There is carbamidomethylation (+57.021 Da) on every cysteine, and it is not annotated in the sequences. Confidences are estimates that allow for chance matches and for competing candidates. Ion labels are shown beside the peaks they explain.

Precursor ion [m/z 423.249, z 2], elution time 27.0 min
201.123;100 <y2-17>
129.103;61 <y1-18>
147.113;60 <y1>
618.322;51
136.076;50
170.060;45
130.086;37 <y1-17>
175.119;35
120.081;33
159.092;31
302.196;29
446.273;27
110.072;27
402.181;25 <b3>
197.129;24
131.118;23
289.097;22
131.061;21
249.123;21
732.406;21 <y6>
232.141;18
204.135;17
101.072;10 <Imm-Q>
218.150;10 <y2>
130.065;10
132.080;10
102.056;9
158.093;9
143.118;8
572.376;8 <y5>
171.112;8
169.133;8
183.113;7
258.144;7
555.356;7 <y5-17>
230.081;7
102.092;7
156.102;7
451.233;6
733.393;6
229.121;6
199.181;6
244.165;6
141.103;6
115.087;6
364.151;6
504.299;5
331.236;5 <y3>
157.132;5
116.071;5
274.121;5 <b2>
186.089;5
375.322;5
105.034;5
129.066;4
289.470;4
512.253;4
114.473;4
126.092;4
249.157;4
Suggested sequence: LCQLLAK 99%
PTMs: only the fixed ones | Calculated monoisotopic mass: 844.4841 Da | Cleavages seen: 6 of 6 | Species: Phaeodactylum tricornutum | Precursor neutral mass: 844.483 Da

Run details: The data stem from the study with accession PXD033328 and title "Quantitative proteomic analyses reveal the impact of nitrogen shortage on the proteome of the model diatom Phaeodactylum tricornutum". In terms of species, the sample is from Phaeodactylum tricornutum. Experimental condition: strain: Pt1 CCMP2561; material: cells; time: 7 days. Digestion was done with trypsin. Measured on Q Exactive HF (HCD).